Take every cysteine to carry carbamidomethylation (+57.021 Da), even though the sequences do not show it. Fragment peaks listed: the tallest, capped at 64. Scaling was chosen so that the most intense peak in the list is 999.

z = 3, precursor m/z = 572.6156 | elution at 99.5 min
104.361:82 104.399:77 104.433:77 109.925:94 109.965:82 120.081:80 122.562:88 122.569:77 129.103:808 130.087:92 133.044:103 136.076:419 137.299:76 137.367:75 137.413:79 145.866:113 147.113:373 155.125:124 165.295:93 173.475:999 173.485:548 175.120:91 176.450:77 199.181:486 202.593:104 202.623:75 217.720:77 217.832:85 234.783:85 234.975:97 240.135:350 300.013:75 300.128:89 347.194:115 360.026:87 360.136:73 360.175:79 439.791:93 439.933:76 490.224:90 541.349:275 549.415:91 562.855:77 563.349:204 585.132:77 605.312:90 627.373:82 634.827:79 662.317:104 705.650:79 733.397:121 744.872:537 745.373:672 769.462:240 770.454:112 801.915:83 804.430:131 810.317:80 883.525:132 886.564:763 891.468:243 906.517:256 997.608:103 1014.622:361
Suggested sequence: GSADFLAYSACLLAEK
ID confidence: 90%
Modifications: only the fixed ones
Chemical formula: C76H118N18O25S
Theoretical neutral mass: 1714.8236 Da
Mass error: +0.8 ppm
Explained intensity: 22%
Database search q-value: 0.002
Protein match: Pyruvate kinase (pyk, Q728T8)
Residues: 351-366
Measured neutral mass: 1714.825 Da
Residues whose order the peaks leave open: G1-A7, C11-L13, A14-E15
Assigned peaks: imm. F 120.081, y1-H2O 129.103, y1-NH3 130.087, imm. C(cam) 133.044, imm. Y 136.076, y1 147.113, y3 347.194, b7 662.317, y6 733.397, y7 804.430, y8 891.468

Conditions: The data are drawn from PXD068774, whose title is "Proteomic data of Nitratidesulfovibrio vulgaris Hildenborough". The sample was sourced from Nitratidesulfovibrio vulgaris str. Hildenborough. Experimental condition: strain: Hildenborough DSM 644; material: whole cell pellet; treatment: no sulfamethoxazole; dose: 0 µM; medium: hydrogen, acetate, sulfate; time: day 31, late stationary phase; extract: tryptic digest of crude extract. Enzyme: trypsin. Acquisition details: instrument Orbitrap Fusion, fragmentation HCD.